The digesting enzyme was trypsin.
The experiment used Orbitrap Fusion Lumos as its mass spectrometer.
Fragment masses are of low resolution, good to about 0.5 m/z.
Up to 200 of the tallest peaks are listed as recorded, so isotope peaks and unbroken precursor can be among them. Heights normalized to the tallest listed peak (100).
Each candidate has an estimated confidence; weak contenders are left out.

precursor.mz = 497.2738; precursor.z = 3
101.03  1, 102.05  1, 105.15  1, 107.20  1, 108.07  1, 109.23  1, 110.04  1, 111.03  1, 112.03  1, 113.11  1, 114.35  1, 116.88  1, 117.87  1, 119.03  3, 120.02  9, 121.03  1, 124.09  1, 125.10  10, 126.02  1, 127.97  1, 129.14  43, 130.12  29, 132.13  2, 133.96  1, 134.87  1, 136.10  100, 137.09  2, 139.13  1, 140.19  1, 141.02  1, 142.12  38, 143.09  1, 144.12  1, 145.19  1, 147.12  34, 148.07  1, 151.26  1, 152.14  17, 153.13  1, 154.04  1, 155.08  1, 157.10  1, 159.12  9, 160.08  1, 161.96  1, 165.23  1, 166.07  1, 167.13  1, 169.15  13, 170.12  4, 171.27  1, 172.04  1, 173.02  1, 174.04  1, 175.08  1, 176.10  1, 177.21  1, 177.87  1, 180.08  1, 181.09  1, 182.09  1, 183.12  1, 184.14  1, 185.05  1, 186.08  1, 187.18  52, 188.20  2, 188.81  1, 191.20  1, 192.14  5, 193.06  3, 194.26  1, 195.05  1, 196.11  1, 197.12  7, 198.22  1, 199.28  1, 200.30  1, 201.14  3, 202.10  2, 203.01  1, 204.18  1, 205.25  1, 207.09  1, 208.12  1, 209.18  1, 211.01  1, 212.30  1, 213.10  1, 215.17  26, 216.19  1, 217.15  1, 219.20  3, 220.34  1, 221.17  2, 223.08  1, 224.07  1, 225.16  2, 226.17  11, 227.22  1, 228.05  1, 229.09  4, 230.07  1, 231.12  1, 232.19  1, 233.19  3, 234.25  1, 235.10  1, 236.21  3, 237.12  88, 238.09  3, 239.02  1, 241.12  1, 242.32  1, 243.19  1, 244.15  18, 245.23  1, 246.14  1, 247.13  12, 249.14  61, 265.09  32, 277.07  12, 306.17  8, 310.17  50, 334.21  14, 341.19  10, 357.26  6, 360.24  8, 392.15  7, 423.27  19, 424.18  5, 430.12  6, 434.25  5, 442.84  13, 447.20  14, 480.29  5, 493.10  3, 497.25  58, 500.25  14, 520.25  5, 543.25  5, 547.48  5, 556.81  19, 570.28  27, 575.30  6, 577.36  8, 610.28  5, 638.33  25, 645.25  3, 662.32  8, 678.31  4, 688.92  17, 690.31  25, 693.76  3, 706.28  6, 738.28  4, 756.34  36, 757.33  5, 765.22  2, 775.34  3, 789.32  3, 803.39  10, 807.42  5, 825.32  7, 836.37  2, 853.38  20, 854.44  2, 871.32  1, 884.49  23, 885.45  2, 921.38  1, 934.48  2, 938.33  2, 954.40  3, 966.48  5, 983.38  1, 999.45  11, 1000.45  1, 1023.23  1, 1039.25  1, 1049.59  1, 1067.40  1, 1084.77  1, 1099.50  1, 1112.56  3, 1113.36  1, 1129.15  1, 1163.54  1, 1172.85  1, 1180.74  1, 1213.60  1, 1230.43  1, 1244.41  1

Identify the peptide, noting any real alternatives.
LTYIDKWFLYK
ID confidence: near certain

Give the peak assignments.
136.10: immonium Y, 187.18: a2, 310.17: y2, 129.14: y1-H2O, 756.34: y5, 147.12: y1, 570.28: y4, 215.17: b2, 638.33: y9^2, 884.49: y6, 556.81: y8^2, 423.27: y3, 688.92: y10^2, 500.25: y7^2, 334.21: y7^3, 442.84: y6^2, 999.45: y7, 159.12: immonium W, 120.02: immonium F, 360.24: b3-H2O, 197.12: b2-H2O, 424.18: y3+i, 757.33: y5+i, 1112.56: y8, 885.45: y6+i, 1000.45: y7+i, 1113.36: y8+i

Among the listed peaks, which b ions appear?
b2.

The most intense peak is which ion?
The peak at m/z 136.10 is the ion immonium Y, which here means the immonium ion of tyrosine.

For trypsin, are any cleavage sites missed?
The count is 1, after K6.

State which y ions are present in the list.
y1, y2, y3, y4, y5, y6, y7, y8, y9 and y10.